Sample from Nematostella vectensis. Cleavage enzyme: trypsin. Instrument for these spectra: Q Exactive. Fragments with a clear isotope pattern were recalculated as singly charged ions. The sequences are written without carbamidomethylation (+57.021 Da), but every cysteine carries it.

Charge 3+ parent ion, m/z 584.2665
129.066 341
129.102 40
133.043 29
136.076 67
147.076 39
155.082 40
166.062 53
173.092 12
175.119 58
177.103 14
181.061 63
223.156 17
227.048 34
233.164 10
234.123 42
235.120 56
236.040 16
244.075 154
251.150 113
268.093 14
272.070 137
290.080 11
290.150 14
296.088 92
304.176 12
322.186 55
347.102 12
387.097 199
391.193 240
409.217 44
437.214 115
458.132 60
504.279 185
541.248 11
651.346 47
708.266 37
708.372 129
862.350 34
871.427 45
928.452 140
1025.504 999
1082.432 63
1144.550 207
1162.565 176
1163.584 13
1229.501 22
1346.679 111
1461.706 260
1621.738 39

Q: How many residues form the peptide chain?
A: It has 15 residues.

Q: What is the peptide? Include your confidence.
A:
- ECDAIHPGYGFLSER (confidence 99%)

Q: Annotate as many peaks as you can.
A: 1025.50 = y9, 1461.71 = y13, 391.19 = y3, 1144.55 = y10-H2O, 387.10 = b3-H2O, 504.28 = y4, 1162.57 = y10, 928.45 = y8, 272.07 = b2-H2O, 708.37 = y6, 437.21 = internal DAIH, 251.15 = internal IH, 1346.68 = y12, 136.08 = Y immonium, 1082.43 = b10-H2O, 458.13 = b4-H2O, 175.12 = y1, 235.12 = internal HP, 322.19 = internal AIH, 651.35 = y5, 871.43 = y7, 155.08 = internal PG, 1621.74 = y14, 862.35 = b8-H2O, 133.04 = C(cam) immonium, 1229.50 = b11-H2O, 223.16 = internal IH-CO, 347.10 = internal CDA, 290.08 = b2, 541.25 = y14+++